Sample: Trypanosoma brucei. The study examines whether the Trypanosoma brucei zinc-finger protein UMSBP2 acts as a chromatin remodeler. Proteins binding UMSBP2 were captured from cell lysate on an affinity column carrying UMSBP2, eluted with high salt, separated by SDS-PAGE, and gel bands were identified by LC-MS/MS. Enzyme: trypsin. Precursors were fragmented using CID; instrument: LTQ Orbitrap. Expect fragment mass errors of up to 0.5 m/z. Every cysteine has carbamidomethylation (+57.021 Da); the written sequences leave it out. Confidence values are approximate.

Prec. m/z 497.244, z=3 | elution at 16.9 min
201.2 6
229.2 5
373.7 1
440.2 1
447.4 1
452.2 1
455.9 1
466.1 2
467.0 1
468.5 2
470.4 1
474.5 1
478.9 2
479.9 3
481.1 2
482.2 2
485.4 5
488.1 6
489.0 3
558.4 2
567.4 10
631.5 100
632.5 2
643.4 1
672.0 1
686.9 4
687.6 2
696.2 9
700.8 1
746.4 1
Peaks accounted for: 567.4 -> y10^2 | 631.5 -> y12^2 | 696.2 -> y13^2 | 229.2 -> b2 | 686.9 -> y13-H2O^2 | 201.2 -> a2
Sequences that fit:
  VEGAESVDAEKAER (probable)
Bonds covered: 3 of 13 | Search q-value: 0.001 | From protein: Uncharacterized protein (Tb07.22O10.80, Q57XQ8) | Protein positions: 40-53 | Order not shown by the fragments: G3-A4, E5-R14